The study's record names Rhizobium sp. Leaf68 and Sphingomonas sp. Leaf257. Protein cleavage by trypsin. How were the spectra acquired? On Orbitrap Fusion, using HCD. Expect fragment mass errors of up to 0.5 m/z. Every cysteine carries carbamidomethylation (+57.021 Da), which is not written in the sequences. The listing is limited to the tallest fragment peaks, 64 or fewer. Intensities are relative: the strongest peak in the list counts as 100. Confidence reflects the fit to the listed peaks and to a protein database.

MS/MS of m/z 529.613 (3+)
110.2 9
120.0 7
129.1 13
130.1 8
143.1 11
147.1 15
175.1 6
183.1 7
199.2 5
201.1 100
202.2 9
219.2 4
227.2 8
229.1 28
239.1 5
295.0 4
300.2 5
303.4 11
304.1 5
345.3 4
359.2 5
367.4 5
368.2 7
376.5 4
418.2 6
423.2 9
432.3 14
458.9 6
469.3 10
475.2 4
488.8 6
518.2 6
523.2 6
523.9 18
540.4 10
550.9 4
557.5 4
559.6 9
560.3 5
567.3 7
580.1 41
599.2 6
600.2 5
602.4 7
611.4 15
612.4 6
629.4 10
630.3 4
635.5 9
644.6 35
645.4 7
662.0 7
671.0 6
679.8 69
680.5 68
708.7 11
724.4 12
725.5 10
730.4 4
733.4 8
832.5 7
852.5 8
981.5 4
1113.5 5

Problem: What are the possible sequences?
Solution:
- DLAELERMPGTAGVK: secure, 99%

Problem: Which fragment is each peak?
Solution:
y1: 147.1
y3: 303.4
y5: 475.2
y7: 629.4
y9(2+): 458.9
y10(2+): 523.2
y11(2+): 580.1
y12(2+): 644.6
y13(2+): 679.8
b2: 229.1
b3: 300.2
y1-18: 129.1
y7-18: 611.4
y12-18(2+): 635.5
a2: 201.1
y7-18+i: 612.4
y7+i: 630.3

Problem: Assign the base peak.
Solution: That's a2 at m/z 201.1, in other words the first 2 residues (DL), charge 1+, minus CO.

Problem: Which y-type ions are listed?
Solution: y1, y3, y5, y7, y9, y10, y11, y12 and y13.

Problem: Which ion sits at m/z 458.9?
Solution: Ion: y9(2+). m/z: 458.9. Corresponds to the last 9 residues (RMPGTAGVK), charge 2+.